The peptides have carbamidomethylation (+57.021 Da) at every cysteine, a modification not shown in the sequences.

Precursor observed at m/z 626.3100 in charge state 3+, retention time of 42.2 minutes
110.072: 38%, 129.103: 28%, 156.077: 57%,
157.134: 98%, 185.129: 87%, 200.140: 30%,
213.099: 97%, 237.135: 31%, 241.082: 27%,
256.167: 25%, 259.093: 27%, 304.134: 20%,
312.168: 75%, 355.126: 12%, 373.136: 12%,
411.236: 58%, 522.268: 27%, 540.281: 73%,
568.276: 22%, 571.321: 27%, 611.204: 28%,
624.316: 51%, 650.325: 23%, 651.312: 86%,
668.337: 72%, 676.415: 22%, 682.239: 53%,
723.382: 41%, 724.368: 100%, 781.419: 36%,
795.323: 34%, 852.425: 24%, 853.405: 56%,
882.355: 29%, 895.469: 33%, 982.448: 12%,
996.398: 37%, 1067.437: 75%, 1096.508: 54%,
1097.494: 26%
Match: HVTTQ[+0.9840]GVEENIQEVVGH
Certainty: 0.90
Alternative assignments: HVTTQGVEEN[+0.9840]IQEVVGH [0.05]
Positional isomers that this scan does not fully resolve.
Mods: deamidation on Q5
Theoretical neutral mass: 1875.8963 Da
Bond coverage: 12 of 16
Neutral mass: 1875.908 Da
Order not fixed by the main ion series: H1-V2, T3-Q5, G6-V7
Interpreted peaks (first sequence): b_7 = 724.368 | y_2 = 213.099 | y_6-NH3 = 651.312 | y_3 = 312.168 | y_5 = 540.281 | y_6 = 668.337 | y_4 = 411.236 | y_1 = 156.077 | b_8 = 853.405 | b_10 = 1096.508 | immonium H = 110.072 | y_7 = 781.419 | y_8 = 895.469 | b_2 = 237.135 | int(EE) = 259.093 | y_5-H2O = 522.268 | int(EE-H2O) = 241.082 | int(VVG) = 256.167 | b_16-H2O(2+) = 852.425 | y_6-H2O = 650.325 | b_5 = 568.276 | int(EEN-H2O) = 355.126 | b_9 = 982.448 | int(EEN) = 373.136

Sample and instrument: Taxonomy: Homo sapiens. The fragments were produced by HCD.